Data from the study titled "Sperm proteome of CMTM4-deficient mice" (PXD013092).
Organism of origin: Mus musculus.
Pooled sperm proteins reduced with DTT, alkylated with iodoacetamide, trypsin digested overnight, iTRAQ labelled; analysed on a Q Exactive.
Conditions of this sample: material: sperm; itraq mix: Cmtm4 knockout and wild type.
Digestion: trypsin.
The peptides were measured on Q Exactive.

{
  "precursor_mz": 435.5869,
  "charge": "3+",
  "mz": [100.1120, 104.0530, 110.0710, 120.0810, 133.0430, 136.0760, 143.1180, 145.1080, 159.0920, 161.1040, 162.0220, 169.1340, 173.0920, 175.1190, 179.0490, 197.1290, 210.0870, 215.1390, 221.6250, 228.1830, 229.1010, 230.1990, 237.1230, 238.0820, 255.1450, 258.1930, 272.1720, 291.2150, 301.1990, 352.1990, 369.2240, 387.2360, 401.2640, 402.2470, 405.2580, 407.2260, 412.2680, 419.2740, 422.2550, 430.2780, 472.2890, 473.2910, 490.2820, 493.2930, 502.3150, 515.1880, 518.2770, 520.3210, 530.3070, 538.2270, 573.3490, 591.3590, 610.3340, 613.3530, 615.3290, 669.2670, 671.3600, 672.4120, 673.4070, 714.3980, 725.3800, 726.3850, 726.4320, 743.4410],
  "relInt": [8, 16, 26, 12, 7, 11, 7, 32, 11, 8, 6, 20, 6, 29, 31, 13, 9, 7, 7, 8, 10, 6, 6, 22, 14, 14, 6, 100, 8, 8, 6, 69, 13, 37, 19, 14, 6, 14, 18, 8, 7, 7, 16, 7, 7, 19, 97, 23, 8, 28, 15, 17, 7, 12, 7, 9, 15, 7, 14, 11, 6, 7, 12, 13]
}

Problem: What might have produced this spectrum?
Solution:
#1 [+144.1021]-IEMPVATQK[+144.1021] (confident, 99%)

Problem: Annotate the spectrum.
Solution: {"y1": 291.2150, "b3": 518.2770, "b2": 387.2360, "y2-NH3": 402.2470, "tag ion": 145.1080, "y3": 520.3210, "int PV-CO": 169.1340, "y4": 591.3590, "a3": 490.2820, "M immonium": 104.0530, "y4-H2O": 573.3490, "y2": 419.2740, "y5-NH3": 673.4070, "b1": 258.1930, "int PV": 197.1290, "y2-H2O": 401.2640, "b5": 714.3980, "int MP": 229.1010, "y3-H2O": 502.3150, "b4": 615.3290, "y5-H2O": 672.4120, "int AT": 173.0920, "a1": 230.1990, "b2-H2O": 369.2240}

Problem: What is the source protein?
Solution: Ropporin-1-like protein (Ropn1l, Q9EQ00), residues 61 to 69.

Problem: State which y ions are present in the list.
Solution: y1, y2, y3 and y4.